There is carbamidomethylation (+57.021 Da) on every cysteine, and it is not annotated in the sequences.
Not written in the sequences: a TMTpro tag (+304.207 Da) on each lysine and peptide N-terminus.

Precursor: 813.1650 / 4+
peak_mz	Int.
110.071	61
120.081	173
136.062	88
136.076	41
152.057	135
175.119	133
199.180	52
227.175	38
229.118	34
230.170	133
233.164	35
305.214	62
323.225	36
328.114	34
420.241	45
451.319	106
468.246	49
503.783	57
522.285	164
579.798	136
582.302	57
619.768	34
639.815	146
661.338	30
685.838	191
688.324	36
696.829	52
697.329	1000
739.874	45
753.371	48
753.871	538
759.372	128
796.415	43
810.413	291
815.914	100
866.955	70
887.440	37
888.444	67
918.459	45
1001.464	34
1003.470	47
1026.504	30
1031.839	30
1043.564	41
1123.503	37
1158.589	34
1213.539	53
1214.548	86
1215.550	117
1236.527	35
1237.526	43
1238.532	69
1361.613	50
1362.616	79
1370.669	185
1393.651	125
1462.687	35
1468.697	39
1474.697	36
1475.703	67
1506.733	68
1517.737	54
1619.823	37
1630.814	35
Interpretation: DRTSGNVEDDLIIFPDDCEFKR - firm
Elemental formula: C128[13C]14H223N33[15N]4O47S
Precursor mass error: +1.2 ppm
Matched intensity: 68%
Cleavages seen: 12 of 21
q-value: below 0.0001
Species: Homo sapiens
Precursor neutral mass: 3248.631 Da
Fragment ions:
120.08: immonium F
175.12: y1
199.18: int LI-CO
227.18: int LI
229.12: int VE
305.21: cleaved tag
328.11: int PDD
420.24: b1
468.25: b6++
522.29: y5++
579.80: y6++
582.30: b8++
639.82: b9++
685.84: y8++
688.32: b10-H2O++
697.33: b10++
753.87: b11++
759.37: y9++
810.41: b12++
815.91: y10++
866.96: b13++
918.46: b6-NH3
1043.56: y5
1158.59: y6
1370.67: y8
1393.65: b10
1506.73: b11
1517.74: y9
1619.82: b12
1630.81: y10

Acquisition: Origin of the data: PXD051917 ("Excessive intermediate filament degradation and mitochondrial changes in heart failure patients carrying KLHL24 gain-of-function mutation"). The material is from Homo sapiens. The digest was prepared with trypsin. The fragmentation method was HCD, and the measurements were made on Orbitrap Exploris 480.